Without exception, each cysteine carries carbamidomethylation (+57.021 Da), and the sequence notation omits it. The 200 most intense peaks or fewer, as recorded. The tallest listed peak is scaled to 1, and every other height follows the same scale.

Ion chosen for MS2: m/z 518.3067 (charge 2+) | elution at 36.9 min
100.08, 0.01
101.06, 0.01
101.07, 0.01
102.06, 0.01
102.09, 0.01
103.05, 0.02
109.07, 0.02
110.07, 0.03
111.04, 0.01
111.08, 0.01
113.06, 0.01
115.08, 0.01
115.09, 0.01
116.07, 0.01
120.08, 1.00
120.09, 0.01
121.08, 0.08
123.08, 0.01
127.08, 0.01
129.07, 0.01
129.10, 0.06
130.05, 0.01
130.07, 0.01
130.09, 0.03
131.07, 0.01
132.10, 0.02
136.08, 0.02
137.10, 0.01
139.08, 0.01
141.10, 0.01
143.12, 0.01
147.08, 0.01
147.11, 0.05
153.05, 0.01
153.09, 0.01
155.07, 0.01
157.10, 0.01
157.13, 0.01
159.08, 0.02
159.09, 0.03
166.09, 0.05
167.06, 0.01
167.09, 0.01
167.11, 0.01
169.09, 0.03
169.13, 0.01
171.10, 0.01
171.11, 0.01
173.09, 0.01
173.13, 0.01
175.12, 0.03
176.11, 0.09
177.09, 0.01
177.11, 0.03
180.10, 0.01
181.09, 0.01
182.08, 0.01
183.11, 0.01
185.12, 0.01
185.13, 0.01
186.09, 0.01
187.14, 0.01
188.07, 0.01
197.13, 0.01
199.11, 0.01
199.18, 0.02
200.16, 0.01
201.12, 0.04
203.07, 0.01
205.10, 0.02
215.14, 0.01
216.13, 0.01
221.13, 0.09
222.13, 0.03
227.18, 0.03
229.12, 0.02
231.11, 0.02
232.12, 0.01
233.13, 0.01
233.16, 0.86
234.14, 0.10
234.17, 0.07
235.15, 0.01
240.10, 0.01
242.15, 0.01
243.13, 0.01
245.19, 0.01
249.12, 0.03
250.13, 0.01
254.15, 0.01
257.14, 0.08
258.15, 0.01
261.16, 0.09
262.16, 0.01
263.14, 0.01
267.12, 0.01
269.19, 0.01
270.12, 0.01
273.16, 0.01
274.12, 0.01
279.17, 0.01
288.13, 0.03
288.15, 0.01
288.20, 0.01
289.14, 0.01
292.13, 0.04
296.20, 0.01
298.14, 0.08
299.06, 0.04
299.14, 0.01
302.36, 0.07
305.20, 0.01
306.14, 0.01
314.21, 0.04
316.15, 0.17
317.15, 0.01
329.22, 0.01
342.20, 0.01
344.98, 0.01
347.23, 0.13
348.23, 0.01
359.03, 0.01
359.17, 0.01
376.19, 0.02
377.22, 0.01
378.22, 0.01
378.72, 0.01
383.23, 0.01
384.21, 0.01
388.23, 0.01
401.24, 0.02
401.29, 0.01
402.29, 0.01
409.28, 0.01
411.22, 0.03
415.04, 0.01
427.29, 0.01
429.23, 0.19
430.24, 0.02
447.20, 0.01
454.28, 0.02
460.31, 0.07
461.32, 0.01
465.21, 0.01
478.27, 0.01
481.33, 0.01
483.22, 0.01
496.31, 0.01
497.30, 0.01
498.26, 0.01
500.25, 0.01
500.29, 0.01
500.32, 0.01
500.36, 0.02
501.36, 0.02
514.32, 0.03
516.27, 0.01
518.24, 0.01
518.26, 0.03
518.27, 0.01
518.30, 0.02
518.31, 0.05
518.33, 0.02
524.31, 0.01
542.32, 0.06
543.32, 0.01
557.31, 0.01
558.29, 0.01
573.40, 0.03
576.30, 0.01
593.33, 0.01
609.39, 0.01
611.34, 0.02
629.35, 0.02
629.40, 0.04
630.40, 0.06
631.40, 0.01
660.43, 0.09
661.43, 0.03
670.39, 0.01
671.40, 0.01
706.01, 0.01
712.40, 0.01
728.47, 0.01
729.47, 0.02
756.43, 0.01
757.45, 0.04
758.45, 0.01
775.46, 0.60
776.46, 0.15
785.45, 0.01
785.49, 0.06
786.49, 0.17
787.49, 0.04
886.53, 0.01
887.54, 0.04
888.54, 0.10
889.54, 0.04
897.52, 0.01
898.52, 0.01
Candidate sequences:
  FIDSLLLSK (99%)
Monoisotopic mass: 1034.6012 Da
Mass error: -2.3 ppm
Intensity explained: 65%
Bond coverage: 8 of 8
Precursor neutral mass: 1034.599 Da
Stretches of unproven order: none
Annotated peaks:
immonium F: 120.08
immonium F iso1: 121.08
y1-18: 129.10
y1-17: 130.09
y1: 147.11
int(SL-28): 173.13
int(SL-18): 183.11
int(LL-28): 199.18
int(SL): 201.12
int(DS): 203.07
y2-18: 216.13
int(LL): 227.18
int(ID): 229.12
a2: 233.16
y2: 234.14
a2 iso1: 234.17
y2 iso1: 235.15
b2: 261.16
b2 iso1: 262.16
int(SLL-18): 296.20
int(IDS-18): 298.14
int(IDS-18) iso1: 299.14
int(SLL): 314.21
int(IDS): 316.15
int(IDS) iso1: 317.15
y3-18: 329.22
y3: 347.23
y3 iso1: 348.23
b3: 376.19
y7^2: 388.23
int(SLLL): 427.29
int(IDSL): 429.23
int(IDSL) iso1: 430.24
y4: 460.31
y4 iso1: 461.32
b5-18: 558.29
y5: 573.40
b5: 576.30
y6: 660.43
y6 iso1: 661.43
y7-18: 757.45
y7-18 iso1: 758.45
y7: 775.46
y7 iso1: 776.46
y8: 888.54
y8 iso1: 889.54
Probable second peptide in the scan: FTGVEVLLR/2 at m/z 517.31, with y1 175.12, b2 249.12, y2 288.20, b3 306.14, y3 401.29, y4 500.36, y5 629.40, y6 728.47, y7 785.49, y8 886.53

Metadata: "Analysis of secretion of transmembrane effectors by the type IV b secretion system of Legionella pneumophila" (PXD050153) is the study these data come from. The origin of the sample is Legionella pneumophila. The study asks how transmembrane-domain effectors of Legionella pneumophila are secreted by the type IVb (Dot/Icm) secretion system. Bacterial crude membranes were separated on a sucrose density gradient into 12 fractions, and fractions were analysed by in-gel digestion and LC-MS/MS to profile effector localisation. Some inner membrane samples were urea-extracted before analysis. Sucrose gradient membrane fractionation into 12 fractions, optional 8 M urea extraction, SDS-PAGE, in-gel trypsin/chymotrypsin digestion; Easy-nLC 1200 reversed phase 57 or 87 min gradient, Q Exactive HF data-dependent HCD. Cleaved with trypsin. The fragments were produced by HCD.